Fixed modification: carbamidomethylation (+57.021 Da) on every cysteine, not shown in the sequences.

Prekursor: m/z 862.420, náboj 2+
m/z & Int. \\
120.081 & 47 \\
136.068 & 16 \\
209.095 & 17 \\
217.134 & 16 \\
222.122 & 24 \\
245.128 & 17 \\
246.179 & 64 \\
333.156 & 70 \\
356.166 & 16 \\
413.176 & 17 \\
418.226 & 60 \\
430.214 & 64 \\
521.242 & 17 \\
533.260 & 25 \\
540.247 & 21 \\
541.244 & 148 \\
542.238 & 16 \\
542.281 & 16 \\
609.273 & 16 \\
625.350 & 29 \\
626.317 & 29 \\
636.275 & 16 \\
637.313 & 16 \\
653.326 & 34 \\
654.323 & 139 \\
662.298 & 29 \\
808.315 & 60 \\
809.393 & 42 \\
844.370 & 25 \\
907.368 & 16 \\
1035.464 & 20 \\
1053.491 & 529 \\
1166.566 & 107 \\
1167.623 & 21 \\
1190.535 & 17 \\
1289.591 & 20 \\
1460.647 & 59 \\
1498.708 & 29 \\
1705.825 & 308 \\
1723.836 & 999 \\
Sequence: QPFGQIPFFEDGDVK (confidence 99%)
Mods: none
Elemental formula: C81H114N18O24
Monoisotopic mass: 1722.8253 Da
Share of listed intensity explained: 78%
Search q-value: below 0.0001
Measured neutral mass: 1722.825 Da
Order taken from the database: Q1-P2, F3-G4, P7-F9, G12-D13, V14-K15
Ions assigned: 120.081 -> immonium F; 209.095 -> b2-NH3; 217.134 -> int PF-CO; 245.128 -> int PF; 246.179 -> y2; 333.156 -> int FGQ; 356.166 -> b3-NH3; 413.176 -> b4-NH3; 418.226 -> y4; 430.214 -> b4; 533.260 -> y5; 540.247 -> b5-H2O; 541.244 -> b5-NH3; 654.323 -> b6-NH3; 662.298 -> y6; 1035.464 -> y9-H2O; 1053.491 -> y9; 1166.566 -> y10; 1289.591 -> b11-NH3; 1460.647 -> b13-H2O; 1498.708 -> y13; 1723.836 -> parent

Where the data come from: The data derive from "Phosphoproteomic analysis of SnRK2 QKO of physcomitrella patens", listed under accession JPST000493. The proteins underwent trypsin digestion. MS/MS acquired on TripleTOF 5600.